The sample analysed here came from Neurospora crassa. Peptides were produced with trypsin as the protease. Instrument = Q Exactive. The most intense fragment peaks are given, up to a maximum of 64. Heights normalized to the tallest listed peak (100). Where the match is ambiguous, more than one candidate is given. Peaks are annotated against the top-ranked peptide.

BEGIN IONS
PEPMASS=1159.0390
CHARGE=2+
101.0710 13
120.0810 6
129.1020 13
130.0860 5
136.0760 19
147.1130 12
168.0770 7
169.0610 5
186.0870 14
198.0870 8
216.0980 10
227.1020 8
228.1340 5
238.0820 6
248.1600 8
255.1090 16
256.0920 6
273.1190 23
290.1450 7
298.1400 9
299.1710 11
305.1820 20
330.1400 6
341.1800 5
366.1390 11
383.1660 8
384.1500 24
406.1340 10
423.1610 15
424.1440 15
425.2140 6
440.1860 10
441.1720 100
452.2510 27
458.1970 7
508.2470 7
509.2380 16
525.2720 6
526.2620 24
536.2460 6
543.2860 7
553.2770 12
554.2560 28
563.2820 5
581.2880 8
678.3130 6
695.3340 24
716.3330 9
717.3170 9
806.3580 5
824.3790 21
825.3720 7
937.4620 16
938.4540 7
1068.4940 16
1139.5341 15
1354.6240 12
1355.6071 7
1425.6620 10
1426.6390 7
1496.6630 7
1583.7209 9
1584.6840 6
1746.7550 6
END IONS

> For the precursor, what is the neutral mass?
2316.063 Da, which is the difference m/z − 1.00728 multiplied by 2.

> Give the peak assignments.
147.1130 [y_1 +K] | 248.1600 [y_2 +T] | 305.1820 [y_3 +G] | 452.2510 [y_4 +F] | 581.2880 [y_5 +E] | 695.3340 [y_6 +N] | 824.3790 [y_7 +E] | 937.4620 [y_8 +L] | 1068.4940 [y_9 +M] | 1139.5341 [y_10 +A] | 1354.6240 [y_12 +SQ] | 1425.6620 [y_13 +A] | 1583.7209 [y_15 +SA] | 186.0870 [b_2 +QG] | 273.1190 [b_3 +S] | 458.1970 [b_5 +QG] | 129.1020 [y_1-H2O] | 130.0860 [y_1-NH3] | 563.2820 [y_5-H2O] | 678.3130 [y_6-NH3] | 806.3580 [y_7-H2O] | 168.0770 [b_2-H2O] | 169.0610 [b_2-NH3] | 255.1090 [b_3-H2O] | 256.0920 [b_3-NH3] | 383.1660 [b_4-H2O] | 384.1500 [b_4-NH3] | 440.1860 [b_5-H2O] | 441.1720 [b_5-NH3] | 553.2770 [b_6-H2O] | 554.2560 [b_6-NH3] | 716.3330 [b_7-H2O] | 717.3170 [b_7-NH3] | 101.0710 [a_1] | 198.0870 [internal SQ-H2O] | 216.0980 [internal SQ] | 299.1710 [internal QGI] | 330.1400 [internal GSQG] | 120.0810 [Imm-F] | 136.0760 [Imm-Y]

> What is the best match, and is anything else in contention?
QGSQGIYSAASQAMLENEFGTK - secure